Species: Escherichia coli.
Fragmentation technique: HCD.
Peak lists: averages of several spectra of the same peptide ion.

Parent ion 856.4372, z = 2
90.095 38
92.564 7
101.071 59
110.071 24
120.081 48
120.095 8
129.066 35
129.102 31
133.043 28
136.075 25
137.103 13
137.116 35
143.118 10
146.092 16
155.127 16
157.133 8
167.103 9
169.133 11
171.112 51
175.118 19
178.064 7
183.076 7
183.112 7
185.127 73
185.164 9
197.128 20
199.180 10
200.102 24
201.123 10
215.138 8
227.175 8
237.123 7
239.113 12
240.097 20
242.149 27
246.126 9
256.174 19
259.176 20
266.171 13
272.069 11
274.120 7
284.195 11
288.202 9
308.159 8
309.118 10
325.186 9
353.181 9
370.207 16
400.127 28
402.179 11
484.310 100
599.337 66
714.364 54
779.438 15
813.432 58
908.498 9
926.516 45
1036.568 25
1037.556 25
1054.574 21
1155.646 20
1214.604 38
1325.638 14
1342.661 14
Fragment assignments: 185.13 -> y1 +R(+10.01), 284.20 -> y2 +V, 484.31 -> y4 +SL, 599.34 -> y5 +D, 714.36 -> y6 +D, 813.43 -> y7 +V, 926.52 -> y8 +L, 1054.57 -> y9 +Q, 1214.60 -> y10 +C(+57.02), 1342.66 -> y11 +Q, 171.11 -> b2 +LG, 242.15 -> b3 +A, 370.21 -> b4 +Q, 908.50 -> y8-H2O, 1036.57 -> y9-H2O, 1037.56 -> y9-NH3, 1325.64 -> y11-NH3, 353.18 -> b4-NH3, 143.12 -> a2, 129.07 -> internal GA, 183.11 -> internal SL-H2O, 200.10 -> internal AQ, 201.12 -> internal SL, 402.18 -> internal C(+57.02)QL, 101.07 -> Imm-Q, 133.04 -> Imm-C(cam)
Suggested sequence: LGAQQC(+57.02)QLVDDSLVR(+10.01), probability 0.99
Modifications: carbamidomethylation on C6 and a heavy SILAC label on R15; Theoretical neutral mass: 1710.8598 Da; Share of listed intensity explained: 59%; Cleavages seen: 12 of 14